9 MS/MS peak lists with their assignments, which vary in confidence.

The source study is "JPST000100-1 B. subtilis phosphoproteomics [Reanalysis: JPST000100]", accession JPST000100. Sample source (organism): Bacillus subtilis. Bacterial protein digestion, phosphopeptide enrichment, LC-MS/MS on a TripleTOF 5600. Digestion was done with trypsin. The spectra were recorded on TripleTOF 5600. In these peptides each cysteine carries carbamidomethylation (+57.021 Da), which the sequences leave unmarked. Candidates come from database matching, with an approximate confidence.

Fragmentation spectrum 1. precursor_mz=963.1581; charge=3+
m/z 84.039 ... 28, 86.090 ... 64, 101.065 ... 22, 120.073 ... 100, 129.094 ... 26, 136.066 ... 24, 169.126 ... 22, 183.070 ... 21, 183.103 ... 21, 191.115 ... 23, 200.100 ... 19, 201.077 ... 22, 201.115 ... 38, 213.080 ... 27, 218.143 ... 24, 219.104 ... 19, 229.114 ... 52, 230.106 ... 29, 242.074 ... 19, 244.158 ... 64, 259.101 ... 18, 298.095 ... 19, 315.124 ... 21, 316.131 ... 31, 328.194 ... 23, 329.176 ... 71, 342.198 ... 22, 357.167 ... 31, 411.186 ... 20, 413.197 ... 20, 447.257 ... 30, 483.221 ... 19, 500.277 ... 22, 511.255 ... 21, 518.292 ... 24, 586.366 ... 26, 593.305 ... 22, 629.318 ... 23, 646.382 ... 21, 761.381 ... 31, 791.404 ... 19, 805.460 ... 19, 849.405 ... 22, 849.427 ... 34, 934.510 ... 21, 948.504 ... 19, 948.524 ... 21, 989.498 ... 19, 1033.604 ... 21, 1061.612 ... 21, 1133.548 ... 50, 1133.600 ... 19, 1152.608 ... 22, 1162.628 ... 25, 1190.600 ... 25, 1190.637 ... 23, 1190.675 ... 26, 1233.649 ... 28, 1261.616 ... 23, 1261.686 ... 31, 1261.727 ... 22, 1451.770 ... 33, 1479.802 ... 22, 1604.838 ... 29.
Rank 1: LDLASYRELEAFAQFGSDLDQATQAK
Conf.: fairly confident, 90%
Runners-up: n/a
Bonds covered: 8 of 25
Peak assignments: 101.065 [y2-NH3++], 329.176 [y3-NH3], 342.198 [b3], 447.257 [y4], 500.277 [b5], 518.292 [y5], 629.318 [y6-NH3], 761.381 [y7], 849.405 [y16++], 989.498 [y9], 1133.548 [y11], 1190.600 [b10]

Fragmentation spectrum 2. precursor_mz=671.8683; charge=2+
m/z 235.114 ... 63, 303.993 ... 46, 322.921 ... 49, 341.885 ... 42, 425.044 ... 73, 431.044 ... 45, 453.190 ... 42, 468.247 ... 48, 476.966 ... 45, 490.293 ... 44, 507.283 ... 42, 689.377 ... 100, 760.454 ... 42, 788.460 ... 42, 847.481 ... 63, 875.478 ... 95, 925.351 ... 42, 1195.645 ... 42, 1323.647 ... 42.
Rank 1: RLGYQAVSPHSK
Conf.: tentative, 60%
Runners-up: n/a
Peak assignments: 468.247 [y4], 689.377 [b6], 847.481 [a8], 875.478 [b8]

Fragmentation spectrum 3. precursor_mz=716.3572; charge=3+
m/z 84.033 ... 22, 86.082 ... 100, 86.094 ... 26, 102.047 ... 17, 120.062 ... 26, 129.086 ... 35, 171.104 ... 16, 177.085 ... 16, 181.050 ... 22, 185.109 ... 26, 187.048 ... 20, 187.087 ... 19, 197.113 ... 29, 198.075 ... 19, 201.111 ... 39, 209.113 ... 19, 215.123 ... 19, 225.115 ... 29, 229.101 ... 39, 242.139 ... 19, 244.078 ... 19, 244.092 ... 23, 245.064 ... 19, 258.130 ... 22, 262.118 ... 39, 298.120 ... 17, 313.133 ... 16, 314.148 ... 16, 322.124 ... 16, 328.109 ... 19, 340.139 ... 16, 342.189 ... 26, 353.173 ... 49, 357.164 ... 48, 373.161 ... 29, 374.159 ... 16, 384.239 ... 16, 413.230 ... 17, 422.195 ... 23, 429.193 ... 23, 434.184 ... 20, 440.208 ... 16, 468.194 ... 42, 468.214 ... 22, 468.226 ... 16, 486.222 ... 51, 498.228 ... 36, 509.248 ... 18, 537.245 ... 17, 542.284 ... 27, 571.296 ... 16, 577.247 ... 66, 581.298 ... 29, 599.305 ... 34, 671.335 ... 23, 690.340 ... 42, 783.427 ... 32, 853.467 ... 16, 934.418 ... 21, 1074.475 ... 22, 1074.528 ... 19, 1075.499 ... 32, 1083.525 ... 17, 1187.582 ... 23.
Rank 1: ELQDIIAILGM(+15.99)DELGEEDK
Conf.: fairly confident, 90%
Runners-up: n/a
Bonds covered: 5 of 18
Peak assignments: 187.087 [y3-H2O++], 374.159 [y3-NH3], 468.214 [b4-H2O], 486.222 [b4], 577.247 [y5], 581.298 [b5-H2O], 599.305 [b5], 690.340 [y6], 783.427 [b7]

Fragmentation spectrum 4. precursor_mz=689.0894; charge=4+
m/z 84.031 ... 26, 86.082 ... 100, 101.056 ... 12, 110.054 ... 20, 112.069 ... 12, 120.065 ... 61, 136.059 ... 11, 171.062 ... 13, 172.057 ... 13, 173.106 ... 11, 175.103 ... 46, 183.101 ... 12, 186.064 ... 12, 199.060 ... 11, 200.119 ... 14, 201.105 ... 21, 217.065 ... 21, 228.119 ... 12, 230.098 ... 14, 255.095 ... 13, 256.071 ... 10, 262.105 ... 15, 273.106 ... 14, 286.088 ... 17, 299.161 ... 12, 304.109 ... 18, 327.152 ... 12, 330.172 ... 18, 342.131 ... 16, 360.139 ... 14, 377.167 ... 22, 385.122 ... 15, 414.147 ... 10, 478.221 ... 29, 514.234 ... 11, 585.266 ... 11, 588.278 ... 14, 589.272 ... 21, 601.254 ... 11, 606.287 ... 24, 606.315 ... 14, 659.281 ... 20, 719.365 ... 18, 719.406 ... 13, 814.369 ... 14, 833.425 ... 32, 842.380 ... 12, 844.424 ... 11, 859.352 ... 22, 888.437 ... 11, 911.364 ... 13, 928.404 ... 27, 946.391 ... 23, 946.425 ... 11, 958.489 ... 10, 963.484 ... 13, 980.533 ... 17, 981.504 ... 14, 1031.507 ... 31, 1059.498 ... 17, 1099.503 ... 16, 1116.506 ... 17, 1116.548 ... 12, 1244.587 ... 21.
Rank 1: NGSEDRAESIGQLSTDIFNIQTSDR
Conf.: fairly confident, 90%
Runners-up: n/a
Bonds covered: 8 of 24
Peak assignments: 478.221 [y4], 588.278 [y5-H2O], 589.272 [y5-NH3], 606.287 [y5], 659.281 [b6], 719.365 [y6], 833.425 [y7], 859.352 [b8], 946.391 [b9], 1116.506 [b11]

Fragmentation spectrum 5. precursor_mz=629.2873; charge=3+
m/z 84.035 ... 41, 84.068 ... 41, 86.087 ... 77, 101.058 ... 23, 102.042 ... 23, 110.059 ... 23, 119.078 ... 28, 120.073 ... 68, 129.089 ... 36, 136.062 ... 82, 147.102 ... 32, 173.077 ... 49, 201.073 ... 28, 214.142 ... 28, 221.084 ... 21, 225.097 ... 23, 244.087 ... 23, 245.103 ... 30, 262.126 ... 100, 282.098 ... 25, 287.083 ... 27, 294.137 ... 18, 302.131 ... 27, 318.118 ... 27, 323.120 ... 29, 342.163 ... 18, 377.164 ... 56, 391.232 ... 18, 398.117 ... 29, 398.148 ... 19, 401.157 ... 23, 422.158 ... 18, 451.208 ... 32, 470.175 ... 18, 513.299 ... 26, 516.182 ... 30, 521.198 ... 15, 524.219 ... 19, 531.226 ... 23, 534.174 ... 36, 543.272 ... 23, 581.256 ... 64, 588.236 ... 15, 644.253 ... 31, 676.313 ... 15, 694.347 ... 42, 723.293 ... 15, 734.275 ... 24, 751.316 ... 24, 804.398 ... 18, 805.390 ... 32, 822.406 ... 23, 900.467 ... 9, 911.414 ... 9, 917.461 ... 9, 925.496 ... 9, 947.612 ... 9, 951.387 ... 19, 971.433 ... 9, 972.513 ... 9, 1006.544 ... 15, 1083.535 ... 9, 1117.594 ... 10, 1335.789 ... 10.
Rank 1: TAENDGYEAIQLGFDDK
Conf.: fairly confident, 90%
Runners-up: n/a
Bonds covered: 8 of 16
Peak assignments: 302.131 [b3], 377.164 [y3], 581.256 [y5], 588.236 [b6], 694.347 [y6], 734.275 [b7-NH3], 804.398 [y7-H2O], 805.390 [y7-NH3], 822.406 [y7], 917.461 [y8-H2O], 951.387 [b9], 1006.544 [y9]

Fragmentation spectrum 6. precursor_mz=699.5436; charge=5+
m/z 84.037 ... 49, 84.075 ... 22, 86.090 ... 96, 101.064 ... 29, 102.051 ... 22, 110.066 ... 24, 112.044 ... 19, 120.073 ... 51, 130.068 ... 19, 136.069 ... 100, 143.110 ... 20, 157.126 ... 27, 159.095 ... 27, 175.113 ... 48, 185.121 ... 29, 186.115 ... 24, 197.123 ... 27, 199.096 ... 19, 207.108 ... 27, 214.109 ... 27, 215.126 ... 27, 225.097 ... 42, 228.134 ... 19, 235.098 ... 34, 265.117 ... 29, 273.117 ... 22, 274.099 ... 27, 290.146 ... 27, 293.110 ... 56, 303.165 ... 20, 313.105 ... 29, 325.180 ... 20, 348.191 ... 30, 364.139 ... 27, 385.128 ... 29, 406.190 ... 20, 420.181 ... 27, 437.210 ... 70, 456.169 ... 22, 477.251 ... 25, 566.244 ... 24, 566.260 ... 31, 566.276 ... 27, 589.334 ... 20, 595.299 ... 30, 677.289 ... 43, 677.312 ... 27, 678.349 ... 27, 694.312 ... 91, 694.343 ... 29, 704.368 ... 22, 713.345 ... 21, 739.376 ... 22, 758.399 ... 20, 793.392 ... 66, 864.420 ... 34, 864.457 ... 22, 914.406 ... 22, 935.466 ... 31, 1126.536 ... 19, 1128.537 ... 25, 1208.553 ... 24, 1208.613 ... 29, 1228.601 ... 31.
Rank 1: LAYEINDFRDGFYQIVNVQSDAAAVQEFDR
Conf.: fairly confident, 90%
Runners-up: n/a
Bonds covered: 10 of 29
Peak assignments: 273.117 [y2-NH3], 290.146 [y2], 348.191 [b3], 420.181 [y3-NH3], 437.210 [y3], 566.260 [y4], 677.289 [y5-NH3], 694.312 [y5], 704.368 [b6], 793.392 [y6], 864.420 [y7], 935.466 [y8], 1208.553 [y11]

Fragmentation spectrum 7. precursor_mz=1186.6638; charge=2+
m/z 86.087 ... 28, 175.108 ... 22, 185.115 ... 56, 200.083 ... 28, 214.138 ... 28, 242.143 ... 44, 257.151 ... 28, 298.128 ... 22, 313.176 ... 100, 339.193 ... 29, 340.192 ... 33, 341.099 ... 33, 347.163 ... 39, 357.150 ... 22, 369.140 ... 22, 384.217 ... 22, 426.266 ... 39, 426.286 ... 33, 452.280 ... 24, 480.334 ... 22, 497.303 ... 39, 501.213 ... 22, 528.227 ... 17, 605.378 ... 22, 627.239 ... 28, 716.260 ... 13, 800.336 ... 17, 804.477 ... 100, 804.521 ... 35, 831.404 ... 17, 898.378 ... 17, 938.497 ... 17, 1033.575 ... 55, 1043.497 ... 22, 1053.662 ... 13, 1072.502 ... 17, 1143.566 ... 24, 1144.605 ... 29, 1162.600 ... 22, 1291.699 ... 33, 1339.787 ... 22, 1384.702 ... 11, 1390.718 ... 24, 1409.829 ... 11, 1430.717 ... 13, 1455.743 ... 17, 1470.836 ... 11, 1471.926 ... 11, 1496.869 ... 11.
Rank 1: LAQLAVESIREEGGDAQFIAVR
Conf.: tentative, 60%
Runners-up: n/a
Peak assignments: 426.266 [b4], 497.303 [b5], 605.378 [y5], 804.477 [y7], 938.497 [y17++], 1162.600 [y11], 1430.717 [y13-NH3]

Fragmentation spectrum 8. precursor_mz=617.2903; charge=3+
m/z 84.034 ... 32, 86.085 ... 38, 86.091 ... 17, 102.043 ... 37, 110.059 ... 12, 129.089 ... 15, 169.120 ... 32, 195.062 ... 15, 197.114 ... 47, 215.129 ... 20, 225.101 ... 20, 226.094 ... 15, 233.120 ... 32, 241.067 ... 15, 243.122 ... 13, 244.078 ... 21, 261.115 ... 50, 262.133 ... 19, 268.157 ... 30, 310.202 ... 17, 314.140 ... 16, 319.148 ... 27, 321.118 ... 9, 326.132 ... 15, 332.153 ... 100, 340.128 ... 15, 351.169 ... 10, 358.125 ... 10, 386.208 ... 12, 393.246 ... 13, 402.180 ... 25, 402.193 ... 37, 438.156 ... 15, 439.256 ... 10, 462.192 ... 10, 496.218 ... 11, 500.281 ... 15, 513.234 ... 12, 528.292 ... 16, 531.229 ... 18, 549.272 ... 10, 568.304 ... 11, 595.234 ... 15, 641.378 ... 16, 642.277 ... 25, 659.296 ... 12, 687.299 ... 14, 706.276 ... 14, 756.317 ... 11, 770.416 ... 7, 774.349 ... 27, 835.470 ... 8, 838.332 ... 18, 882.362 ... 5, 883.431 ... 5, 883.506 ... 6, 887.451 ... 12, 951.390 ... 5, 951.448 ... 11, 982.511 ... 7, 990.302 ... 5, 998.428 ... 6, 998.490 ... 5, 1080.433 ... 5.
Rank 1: M(+15.99)IAPVLEELDQEM(+15.99)GDK
Conf.: fairly confident, 90%
Runners-up: n/a
Bonds covered: 5 of 15
Peak assignments: 243.122 [b2-H2O], 528.292 [b5], 595.234 [y5], 641.378 [b6], 706.276 [y6-NH3], 770.416 [b7], 838.332 [y7], 1080.433 [y9]

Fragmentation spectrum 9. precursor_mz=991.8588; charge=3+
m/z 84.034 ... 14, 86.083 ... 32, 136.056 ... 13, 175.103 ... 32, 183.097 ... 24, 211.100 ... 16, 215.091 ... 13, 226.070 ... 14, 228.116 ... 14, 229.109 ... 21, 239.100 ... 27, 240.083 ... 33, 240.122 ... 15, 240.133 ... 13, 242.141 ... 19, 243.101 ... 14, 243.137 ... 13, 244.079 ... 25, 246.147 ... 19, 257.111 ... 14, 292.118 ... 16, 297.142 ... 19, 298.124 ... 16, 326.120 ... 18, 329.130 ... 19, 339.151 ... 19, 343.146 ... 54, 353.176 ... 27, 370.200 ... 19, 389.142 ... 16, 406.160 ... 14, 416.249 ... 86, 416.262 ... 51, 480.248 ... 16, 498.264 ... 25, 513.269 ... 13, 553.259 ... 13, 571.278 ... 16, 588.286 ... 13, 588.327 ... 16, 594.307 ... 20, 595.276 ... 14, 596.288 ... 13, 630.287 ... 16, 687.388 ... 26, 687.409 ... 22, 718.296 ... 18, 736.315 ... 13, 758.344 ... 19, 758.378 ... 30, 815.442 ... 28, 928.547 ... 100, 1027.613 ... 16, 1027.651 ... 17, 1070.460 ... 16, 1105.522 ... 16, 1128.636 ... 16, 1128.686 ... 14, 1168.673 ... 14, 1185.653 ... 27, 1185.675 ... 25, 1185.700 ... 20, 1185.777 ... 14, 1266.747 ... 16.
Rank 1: QQIQNYQSDIEVQDVGTVIQVGDGIAR
Conf.: tentative, 60%
Runners-up: n/a
Peak assignments: 353.176 [b3-NH3], 416.262 [y4], 480.248 [b4-H2O], 498.264 [b4], 513.269 [y5-H2O], 571.278 [y6-NH3], 594.307 [b5-H2O], 595.276 [b5-NH3], 687.388 [y7], 758.344 [b6-NH3], 815.442 [y8], 1128.636 [y11], 1185.653 [y12]